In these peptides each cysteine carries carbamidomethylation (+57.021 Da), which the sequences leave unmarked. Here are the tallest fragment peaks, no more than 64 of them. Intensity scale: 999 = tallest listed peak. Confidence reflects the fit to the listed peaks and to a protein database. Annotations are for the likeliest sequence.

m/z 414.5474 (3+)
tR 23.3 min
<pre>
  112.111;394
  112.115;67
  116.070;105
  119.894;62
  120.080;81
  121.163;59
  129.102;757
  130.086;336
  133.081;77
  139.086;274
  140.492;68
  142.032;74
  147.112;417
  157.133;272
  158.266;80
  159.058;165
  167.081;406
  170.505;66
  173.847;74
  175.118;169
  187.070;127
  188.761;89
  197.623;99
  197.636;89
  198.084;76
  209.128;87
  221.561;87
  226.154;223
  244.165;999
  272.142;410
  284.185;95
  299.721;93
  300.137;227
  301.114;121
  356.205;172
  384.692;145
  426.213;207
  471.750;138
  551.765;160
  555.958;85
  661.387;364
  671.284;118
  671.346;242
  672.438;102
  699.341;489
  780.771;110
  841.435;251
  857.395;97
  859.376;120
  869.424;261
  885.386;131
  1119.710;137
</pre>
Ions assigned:
147.112 → y1
244.165 → y2
471.750 → y9++
551.765 → y10++
300.137 → b2
384.692 → b7++
869.424 → b8
129.102 → y1-H2O
130.086 → y1-NH3
226.154 → y2-H2O
426.213 → b8-H2O++
112.111 → a1
272.142 → a2
841.435 → a8
Putative peptide: [+26.0157]-ICARPSGTEPK [probable, 85%] / none of these [outside chance, 15%]
Monoisotopic mass: 1240.6234 Da; Mass error: -2.4 ppm; Cleavages seen: 6 of 10; Organism: Flavobacterium johnsoniae; Neutral mass: 1240.620 Da; Residues whose order the peaks leave open: A3-G7

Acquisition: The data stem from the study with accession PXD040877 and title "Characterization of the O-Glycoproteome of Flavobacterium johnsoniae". The sample under study is from Flavobacterium johnsoniae UW101. Sample details: strain: UW101; extract: SDS-PAGE gel bands, trypsin digest. Protein cleavage by trypsin. Spectrometer: Orbitrap Fusion Lumos.